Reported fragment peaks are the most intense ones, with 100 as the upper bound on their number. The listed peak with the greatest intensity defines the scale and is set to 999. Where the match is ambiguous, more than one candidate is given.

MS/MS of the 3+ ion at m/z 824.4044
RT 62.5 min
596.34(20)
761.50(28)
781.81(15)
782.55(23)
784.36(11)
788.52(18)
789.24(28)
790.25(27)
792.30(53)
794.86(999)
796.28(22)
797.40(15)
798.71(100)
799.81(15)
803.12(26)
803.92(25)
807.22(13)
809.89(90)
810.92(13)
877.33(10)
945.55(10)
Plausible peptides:
* [Carbamidomethyl]-LDDGHLNNSLGSPVQADVYFPR 25%
* LDDGH[Carbamidomethyl]LNNSLGSPVQADVYFPR 5%
Precursor neutral mass: 2470.191 Da
Peak identities for the first candidate:
796.28,y_6
596.34,y_10++
803.12,b_15++

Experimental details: Protein cleavage by trypsin. Fragmentation: CID. The fragment scans are low resolution (about ±0.5 m/z).